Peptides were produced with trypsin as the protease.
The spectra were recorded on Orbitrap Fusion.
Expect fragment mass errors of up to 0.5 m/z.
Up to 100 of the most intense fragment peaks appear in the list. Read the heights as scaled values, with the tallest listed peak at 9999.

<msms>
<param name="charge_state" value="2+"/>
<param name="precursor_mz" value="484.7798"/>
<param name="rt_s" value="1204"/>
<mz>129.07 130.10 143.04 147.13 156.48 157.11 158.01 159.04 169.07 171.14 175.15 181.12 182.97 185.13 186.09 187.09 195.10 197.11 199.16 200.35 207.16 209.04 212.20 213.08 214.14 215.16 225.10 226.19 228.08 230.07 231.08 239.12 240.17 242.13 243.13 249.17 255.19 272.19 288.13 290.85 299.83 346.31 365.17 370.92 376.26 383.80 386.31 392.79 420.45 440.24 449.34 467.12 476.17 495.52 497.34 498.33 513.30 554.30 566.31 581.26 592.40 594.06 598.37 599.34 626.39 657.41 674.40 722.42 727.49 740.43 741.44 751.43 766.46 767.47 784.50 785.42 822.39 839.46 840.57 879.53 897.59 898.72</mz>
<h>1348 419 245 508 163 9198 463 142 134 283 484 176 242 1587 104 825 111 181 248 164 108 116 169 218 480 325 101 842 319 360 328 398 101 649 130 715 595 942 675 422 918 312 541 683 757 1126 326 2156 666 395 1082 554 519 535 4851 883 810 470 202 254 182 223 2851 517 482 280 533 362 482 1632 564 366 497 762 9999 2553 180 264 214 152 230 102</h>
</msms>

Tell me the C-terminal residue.
The residue is arginine (R).

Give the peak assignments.
175.15 y1
272.19 y2
497.34 y4
249.17 y4 2+
598.37 y5
299.83 y5 2+
727.49 y6
784.50 y7
392.79 y7 2+
897.59 y8
449.34 y8 2+
185.13 b2
242.13 b3
255.19 y2-NH3
767.47 y7-NH3
383.80 y7-H2O 2+
157.11 a2
214.14 a3
498.33 y4 13C
599.34 y5 13C
785.42 y7 13C
898.72 y8 13C

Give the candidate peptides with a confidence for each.
AIGETPKPR (prob. 99%)

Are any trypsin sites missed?
Missed sites: 0.

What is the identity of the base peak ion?
The identity of the m/z 784.50 peak is y7: the last 7 residues (GETPKPR), charge 1+.

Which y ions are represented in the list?
y1, y2, y4, y5, y6, y7 and y8.

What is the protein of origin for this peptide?
5-oxoprolinase (ATP-hydrolyzing) (MSMEI_3879, I7G417), residues 355 to 363.